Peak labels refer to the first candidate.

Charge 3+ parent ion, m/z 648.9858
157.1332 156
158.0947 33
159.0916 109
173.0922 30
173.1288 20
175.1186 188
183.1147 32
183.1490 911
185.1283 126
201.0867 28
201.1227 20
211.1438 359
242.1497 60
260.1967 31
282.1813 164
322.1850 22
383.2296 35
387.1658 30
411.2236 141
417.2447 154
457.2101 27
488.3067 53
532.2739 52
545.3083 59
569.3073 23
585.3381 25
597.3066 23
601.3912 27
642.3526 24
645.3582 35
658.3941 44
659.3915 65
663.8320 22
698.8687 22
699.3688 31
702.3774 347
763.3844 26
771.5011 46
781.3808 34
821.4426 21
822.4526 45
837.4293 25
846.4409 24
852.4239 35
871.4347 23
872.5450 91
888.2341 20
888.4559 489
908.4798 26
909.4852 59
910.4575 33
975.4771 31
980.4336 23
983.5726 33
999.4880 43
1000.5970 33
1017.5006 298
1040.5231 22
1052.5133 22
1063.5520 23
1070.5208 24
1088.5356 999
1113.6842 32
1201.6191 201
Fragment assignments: none
Shortlist: no confident match

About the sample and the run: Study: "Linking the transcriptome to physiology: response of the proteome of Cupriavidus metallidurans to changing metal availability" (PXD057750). Sample source (organism): Cupriavidus metallidurans CH34. Digestion of the proteins employed trypsin. Precursors were fragmented using HCD; instrument: Orbitrap Exploris 480.